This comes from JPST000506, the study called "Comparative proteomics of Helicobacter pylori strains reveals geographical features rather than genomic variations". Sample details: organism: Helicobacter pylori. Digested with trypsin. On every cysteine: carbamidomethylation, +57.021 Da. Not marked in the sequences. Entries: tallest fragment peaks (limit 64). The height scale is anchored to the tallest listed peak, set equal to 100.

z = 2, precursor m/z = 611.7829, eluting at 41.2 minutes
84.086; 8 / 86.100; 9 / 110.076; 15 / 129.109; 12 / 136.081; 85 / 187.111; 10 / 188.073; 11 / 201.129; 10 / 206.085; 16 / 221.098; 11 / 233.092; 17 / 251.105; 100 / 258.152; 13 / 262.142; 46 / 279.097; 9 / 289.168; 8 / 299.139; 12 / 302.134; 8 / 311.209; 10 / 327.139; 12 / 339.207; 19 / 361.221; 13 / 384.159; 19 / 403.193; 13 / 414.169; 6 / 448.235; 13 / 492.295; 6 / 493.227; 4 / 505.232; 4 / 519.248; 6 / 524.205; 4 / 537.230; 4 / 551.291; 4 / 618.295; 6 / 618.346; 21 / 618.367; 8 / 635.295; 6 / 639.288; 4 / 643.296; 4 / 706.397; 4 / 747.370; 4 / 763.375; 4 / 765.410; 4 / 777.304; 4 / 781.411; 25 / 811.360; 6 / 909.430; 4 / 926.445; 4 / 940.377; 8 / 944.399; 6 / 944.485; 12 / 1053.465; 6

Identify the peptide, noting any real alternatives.
DYYYGLSVDK (very strong)

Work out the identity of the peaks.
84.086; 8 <n/a> / 86.100; 9 <n/a> / 110.076; 15 <n/a> / 129.109; 12 <n/a> / 136.081; 85 <n/a> / 187.111; 10 <n/a> / 188.073; 11 <n/a> / 201.129; 10 <n/a> / 206.085; 16 <n/a> / 221.098; 11 <n/a> / 233.092; 17 <n/a> / 251.105; 100 <a2> / 258.152; 13 <n/a> / 262.142; 46 <y2> / 279.097; 9 <b2> / 289.168; 8 <n/a> / 299.139; 12 <n/a> / 302.134; 8 <SVD internal> / 311.209; 10 <n/a> / 327.139; 12 <n/a> / 339.207; 19 <n/a> / 361.221; 13 <y3> / 384.159; 19 <YYG internal> / 403.193; 13 <n/a> / 414.169; 6 <a3> / 448.235; 13 <y4> / 492.295; 6 <n/a> / 493.227; 4 <n/a> / 505.232; 4 <n/a> / 519.248; 6 <n/a> / 524.205; 4 <n/a> / 537.230; 4 <n/a> / 551.291; 4 <n/a> / 618.295; 6 <n/a> / 618.346; 21 <y6> / 618.367; 8 <n/a> / 635.295; 6 <n/a> / 639.288; 4 <n/a> / 643.296; 4 <n/a> / 706.397; 4 <n/a> / 747.370; 4 <n/a> / 763.375; 4 <y7-H2O> / 765.410; 4 <n/a> / 777.304; 4 <n/a> / 781.411; 25 <y7> / 811.360; 6 <n/a> / 909.430; 4 <n/a> / 926.445; 4 <y8-H2O> / 940.377; 8 <n/a> / 944.399; 6 <n/a> / 944.485; 12 <y8> / 1053.465; 6 <n/a>